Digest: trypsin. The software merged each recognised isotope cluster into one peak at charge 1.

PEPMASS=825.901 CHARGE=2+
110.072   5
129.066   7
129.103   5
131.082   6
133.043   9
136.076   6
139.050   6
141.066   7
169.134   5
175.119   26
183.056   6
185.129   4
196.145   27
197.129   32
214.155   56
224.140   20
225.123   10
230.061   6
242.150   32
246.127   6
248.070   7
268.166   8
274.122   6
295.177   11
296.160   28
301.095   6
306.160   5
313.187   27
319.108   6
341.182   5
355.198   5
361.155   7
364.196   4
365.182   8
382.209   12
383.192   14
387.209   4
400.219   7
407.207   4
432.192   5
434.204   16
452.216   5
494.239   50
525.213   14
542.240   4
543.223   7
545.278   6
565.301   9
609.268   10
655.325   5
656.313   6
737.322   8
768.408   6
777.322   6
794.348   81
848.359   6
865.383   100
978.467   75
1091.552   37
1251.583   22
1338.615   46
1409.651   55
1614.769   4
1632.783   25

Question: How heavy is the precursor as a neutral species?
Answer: 1649.787 Da; that is (m/z − 1.00728) times 2.

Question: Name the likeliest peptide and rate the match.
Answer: QLASC[+57.0215]LLAGQDSTMR
Reliability: firm
Other possibilities: n/a

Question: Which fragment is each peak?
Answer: internal-AG (129.066) | imm C(cam) (133.043) | y1 (175.119) | internal-LA (185.129) | a2 (214.155) | b2-H2O (224.140) | b2-NH3 (225.123) | internal-SC[+57.0215]-H2O (230.061) | b2 (242.150) | internal-C[+57.0215]L-CO (246.127) | internal-SC[+57.0215] (248.070) | internal-C[+57.0215]L (274.122) | b3-H2O (295.177) | b3-NH3 (296.160) | internal-ASC[+57.0215]-H2O (301.095) | y2 (306.160) | b3 (313.187) | internal-ASC[+57.0215] (319.108) | internal-SC[+57.0215]L (361.155) | b4-H2O (382.209) | b4-NH3 (383.192) | internal-C[+57.0215]LL (387.209) | b4 (400.219) | y3 (407.207) | internal-LASC[+57.0215] (432.192) | y4 (494.239) | b5-H2O (542.240) | b5-NH3 (543.223) | y5 (609.268) | b6-H2O (655.325) | b6-NH3 (656.313) | y6 (737.322) | b7-H2O (768.408) | y7-NH3 (777.322) | y7 (794.348) | y8-NH3 (848.359) | y8 (865.383) | y9 (978.467) | y10 (1091.552) | y11 (1251.583) | y12 (1338.615) | y13 (1409.651)

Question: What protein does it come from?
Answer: DNA-directed RNA polymerase subunit (LOC118275698, A0A9R0DDX0, Spodoptera frugiperda), residues 568 to 582 (shared; other genes: 1).

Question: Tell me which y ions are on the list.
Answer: y1, y2, y3, y4, y5, y6, y7, y8, y9, y10, y11, y12 and y13.

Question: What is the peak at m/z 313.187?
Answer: The ion at m/z 313.187 is b3, corresponding to the first 3 residues (QLA), charge 1+.

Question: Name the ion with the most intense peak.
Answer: That peak, m/z 865.383, is y8: the last 8 residues (AGQDSTMR), charge 1+.